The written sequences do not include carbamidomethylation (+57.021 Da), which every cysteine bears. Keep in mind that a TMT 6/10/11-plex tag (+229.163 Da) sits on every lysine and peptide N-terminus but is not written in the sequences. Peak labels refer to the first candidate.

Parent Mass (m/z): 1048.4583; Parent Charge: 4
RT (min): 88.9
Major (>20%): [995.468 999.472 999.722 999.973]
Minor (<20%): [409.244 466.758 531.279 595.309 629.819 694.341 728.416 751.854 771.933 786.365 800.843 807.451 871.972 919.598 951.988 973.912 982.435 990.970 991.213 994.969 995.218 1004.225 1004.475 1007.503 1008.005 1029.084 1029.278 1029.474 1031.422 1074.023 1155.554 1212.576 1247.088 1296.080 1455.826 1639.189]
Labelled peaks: 409.244 is b3²⁺ | 466.758 is b4²⁺ | 531.279 is b5²⁺ | 595.309 is b6²⁺ | 629.819 is b7-H3PO4²⁺ | 694.341 is b8-H3PO4²⁺ | 728.416 is y8²⁺ | 751.854 is b9-H3PO4²⁺ | 771.933 is y9²⁺ | 800.843 is b9²⁺ | 807.451 is y10²⁺ | 871.972 is y11²⁺ | 919.598 is y4 | 951.988 is y12²⁺ | 973.912 is b12-H3PO4²⁺ | 1007.503 is y13-H2O²⁺ | 1008.005 is y13-NH3²⁺ | 1031.422 is b13-H3PO4²⁺ | 1074.023 is y14²⁺ | 1155.554 is y15²⁺ | 1212.576 is y16²⁺ | 1247.088 is y17-H3PO4²⁺ | 1296.080 is y17²⁺ | 1455.826 is y8
Likeliest peptide: DKDDEQS(+79.97)EDS(+79.97)NYDECEASPYFEGEKK
Confidence in the match: very strong, 99%
Formula: C160[13C]16H266N36[15N]4O71P2S; Theoretical neutral mass: 4189.8048 Da; Precursor error: -0.2 ppm; Matched intensity: 26%; Organism: Plasmodium falciparum; Neutral mass: 4189.804 Da

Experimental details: Sample from Plasmodium falciparum 3D7. Recorded for this sample: strain: 3D7 DiCre PP7-HA:loxP; material: schizonts (saponin-lysed parasite pellet); medium: RPMI 1640 with Albumax II in human erythrocytes; extract: SMOAC phosphopeptide enrichment, basic reversed-phase fractionation; tmt channels: vehicle (DMSO) vs rapamycin-induced PP7 disruption, 5 each; fraction: fraction 4. Protein cleavage by trypsin. Mass spectrometer Orbitrap Eclipse, fragmentation CID.